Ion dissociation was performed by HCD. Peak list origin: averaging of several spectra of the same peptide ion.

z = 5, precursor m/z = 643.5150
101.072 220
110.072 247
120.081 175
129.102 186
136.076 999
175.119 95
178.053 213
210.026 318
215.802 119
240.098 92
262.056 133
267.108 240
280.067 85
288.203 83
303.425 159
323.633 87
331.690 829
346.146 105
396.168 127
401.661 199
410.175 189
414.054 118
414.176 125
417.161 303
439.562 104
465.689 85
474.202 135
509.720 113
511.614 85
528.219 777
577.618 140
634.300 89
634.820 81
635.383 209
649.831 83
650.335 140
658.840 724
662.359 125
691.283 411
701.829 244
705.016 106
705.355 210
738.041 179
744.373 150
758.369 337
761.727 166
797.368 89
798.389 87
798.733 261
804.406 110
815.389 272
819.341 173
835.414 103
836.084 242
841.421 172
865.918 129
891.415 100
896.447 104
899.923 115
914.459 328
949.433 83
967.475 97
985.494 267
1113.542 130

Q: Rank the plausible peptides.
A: HEFNYQQAVERLPGEDPAQLNDPAYRR
Confidence in the match: confident, 99%
Alternatives: none in contention

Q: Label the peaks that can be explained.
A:
101.07	immonium Q
110.07	immonium H
120.08	immonium F
136.08	immonium Y
175.12	y1
267.11	b2
331.69	y5^2
346.15	b5^2
396.17	b3-18
401.66	b6-17^2
410.18	b6^2
414.18	b3
465.69	b7-17^2
474.20	b7^2
509.72	b8^2
528.22	b4
691.28	b5
701.83	b11^2
758.37	b12^2
798.39	b13-17^2
819.34	b6
835.41	b14^2
899.92	b15^2

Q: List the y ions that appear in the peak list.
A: y1 and y5.

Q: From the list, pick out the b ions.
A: b2, b3, b4, b5, b6, b7, b8, b11, b12, b14 and b15.

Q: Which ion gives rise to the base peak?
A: At m/z 136.076 the ion is immonium Y, which denotes the immonium ion of tyrosine.

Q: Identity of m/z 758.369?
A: The signal at m/z 758.369 is annotated b12^2: the first 12 residues (HEFNYQQAVERL), charge 2+.